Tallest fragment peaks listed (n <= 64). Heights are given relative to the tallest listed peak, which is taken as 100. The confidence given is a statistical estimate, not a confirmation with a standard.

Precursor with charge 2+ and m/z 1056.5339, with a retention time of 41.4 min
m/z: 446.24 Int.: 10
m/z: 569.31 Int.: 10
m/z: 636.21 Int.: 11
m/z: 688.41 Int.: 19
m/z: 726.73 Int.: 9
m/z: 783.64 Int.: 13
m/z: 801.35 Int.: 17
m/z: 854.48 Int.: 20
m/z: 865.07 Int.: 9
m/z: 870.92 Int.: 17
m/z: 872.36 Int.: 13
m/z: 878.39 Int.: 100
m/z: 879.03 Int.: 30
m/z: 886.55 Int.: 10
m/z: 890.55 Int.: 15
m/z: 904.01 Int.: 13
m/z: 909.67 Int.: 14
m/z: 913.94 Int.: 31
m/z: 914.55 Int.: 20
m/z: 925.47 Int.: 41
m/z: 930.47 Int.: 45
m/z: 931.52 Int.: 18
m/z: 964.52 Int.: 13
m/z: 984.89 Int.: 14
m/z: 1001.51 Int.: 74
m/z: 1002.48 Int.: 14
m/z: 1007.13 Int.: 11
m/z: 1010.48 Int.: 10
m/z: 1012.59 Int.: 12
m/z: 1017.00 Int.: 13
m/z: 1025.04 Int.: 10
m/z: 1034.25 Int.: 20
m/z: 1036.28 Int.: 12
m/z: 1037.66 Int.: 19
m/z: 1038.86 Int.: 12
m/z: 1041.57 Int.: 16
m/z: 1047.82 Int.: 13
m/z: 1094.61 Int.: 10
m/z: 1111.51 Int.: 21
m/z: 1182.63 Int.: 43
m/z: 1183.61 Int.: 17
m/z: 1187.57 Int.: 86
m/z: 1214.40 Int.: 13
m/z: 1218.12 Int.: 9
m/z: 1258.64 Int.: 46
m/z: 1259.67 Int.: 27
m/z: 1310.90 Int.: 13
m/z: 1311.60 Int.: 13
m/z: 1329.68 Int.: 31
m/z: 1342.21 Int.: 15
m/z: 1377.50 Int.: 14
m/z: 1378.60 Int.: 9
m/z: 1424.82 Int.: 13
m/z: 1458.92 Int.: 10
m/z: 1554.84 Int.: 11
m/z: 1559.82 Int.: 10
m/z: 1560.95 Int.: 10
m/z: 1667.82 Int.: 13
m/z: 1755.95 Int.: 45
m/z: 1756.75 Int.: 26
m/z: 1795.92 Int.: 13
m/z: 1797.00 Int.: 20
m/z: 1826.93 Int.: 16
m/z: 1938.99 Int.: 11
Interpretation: [Carbamidomethyl]-DLAPVTEAAWAEIELEAAR (75%)
Measured neutral mass: 2111.053 Da
Assigned peaks:
m/z 446.24: y4+
m/z 688.41: y6+
m/z 801.35: y7+
m/z 930.47: y8+
m/z 1001.51: y9+
m/z 1187.57: y10+
m/z 1258.64: y11+
m/z 1329.68: y12+
m/z 1559.82: y14+
m/z 1755.95: y16+
m/z 878.39: y16++
m/z 1826.93: y17+
m/z 913.94: y17++
m/z 854.48: b8+
m/z 925.47: b9+
m/z 1111.51: b10+
m/z 1182.63: b11+
m/z 1311.60: b12+
m/z 1424.82: b13+
m/z 1795.92: b16+
m/z 1047.82: prec-H2O++
m/z 931.52: y8+ isotope
m/z 1002.48: y9+ isotope
m/z 1183.61: b11+ isotope
m/z 1259.67: y11+ isotope
m/z 1560.95: y14+ isotope

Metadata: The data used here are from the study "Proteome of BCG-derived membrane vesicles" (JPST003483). Sample organism: Mycobacterium tuberculosis variant bovis BCG. The proteomes of membrane vesicles (extracellular vesicles) from Mycobacterium bovis BCG were compared between two culture conditions: static culture in Sauton's medium, used for vaccine production, and planktonic culture in Mueller-Hinton II broth. Two samples came from each condition. The sample: strain: BCG; material: membrane vesicles; extract: SDS-PAGE in-gel tryptic digest. Proteolytic enzyme: trypsin. Spectrometer: LTQ Orbitrap Velos Pro. MS2 resolution: low (0.5 m/z tolerance).